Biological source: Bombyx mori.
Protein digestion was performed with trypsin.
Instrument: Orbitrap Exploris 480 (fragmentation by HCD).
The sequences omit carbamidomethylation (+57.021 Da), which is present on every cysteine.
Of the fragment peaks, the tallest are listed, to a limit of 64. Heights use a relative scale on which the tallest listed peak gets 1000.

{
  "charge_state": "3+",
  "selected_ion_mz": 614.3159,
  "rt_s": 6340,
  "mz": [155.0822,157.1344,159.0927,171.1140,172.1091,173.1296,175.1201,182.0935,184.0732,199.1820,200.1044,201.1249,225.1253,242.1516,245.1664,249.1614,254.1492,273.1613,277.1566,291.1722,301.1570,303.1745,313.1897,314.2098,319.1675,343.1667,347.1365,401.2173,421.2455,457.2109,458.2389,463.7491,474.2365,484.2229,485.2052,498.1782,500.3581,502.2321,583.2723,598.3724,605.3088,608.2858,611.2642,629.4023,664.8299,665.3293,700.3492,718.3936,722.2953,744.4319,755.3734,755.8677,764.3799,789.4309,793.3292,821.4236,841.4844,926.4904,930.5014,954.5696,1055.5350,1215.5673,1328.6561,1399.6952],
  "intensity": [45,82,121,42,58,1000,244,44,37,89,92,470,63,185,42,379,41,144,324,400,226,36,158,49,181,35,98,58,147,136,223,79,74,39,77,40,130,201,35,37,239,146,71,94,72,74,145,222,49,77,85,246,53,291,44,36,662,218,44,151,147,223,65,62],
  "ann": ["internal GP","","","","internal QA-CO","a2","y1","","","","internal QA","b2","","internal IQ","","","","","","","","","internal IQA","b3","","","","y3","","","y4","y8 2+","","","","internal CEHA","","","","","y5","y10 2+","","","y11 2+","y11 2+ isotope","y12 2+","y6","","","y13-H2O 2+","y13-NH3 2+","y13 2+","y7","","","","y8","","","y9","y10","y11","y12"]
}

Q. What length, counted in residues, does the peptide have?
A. 16 amino acid residues.

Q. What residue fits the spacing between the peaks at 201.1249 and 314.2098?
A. Subtraction gives 113.0849, which matches the residue mass of leucine or isoleucine (L/I) (113.0841).

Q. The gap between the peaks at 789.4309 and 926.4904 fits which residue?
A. The two peaks differ by 137.0595; this matches histidine (H), residue mass 137.0589.

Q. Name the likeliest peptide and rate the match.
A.
  SLIQAICEHALFGPER, probability 90%

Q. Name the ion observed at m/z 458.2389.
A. You are looking at y4 at m/z 458.2389, which corresponds to the last 4 residues (GPER), charge 1+.

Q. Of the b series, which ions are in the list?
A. b2 and b3.

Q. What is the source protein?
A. Eukaryotic translation initiation factor 4 gamma 3-like (A0A8R2M8Z1), residues 1746 to 1761; it is shared, with other genes numbering 1.

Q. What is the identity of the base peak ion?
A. The signal at m/z 173.1296 is annotated a2: the first 2 residues (SL), charge 1+, minus CO.